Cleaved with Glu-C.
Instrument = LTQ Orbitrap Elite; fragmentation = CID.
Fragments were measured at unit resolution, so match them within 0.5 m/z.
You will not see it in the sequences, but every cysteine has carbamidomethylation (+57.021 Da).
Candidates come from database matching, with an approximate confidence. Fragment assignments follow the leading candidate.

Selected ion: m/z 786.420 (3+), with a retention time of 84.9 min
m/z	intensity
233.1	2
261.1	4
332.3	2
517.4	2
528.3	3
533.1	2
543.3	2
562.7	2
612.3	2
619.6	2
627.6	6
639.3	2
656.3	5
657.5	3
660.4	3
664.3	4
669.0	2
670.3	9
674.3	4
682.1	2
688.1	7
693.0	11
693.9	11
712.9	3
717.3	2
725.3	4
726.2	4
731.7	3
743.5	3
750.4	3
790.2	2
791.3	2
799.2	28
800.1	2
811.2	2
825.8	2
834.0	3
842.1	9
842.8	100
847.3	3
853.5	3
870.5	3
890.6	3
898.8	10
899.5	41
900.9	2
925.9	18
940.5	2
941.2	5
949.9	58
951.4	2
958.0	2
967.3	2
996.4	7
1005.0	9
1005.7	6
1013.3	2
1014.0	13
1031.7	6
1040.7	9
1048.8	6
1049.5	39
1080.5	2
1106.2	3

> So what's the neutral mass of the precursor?
In daltons, 2356.238, from (m/z − 1.00728) × 3.

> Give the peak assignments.
233.1 -> a2; 656.3 -> b6-H2O; 670.3 -> y18-H2O+++; 674.3 -> b6; 693.0 -> y12++; 717.3 -> y6; 743.5 -> b7-H2O; 750.4 -> y13++; 799.2 -> y14++; 842.8 -> y15++; 899.5 -> y16++; 949.9 -> y17++; 1005.0 -> y18-H2O++ or y18-NH3++; 1014.0 -> y18++; 1049.5 -> y19++ or b19++

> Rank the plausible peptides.
FLAQTLSPDANVRLNAEKQLE - secure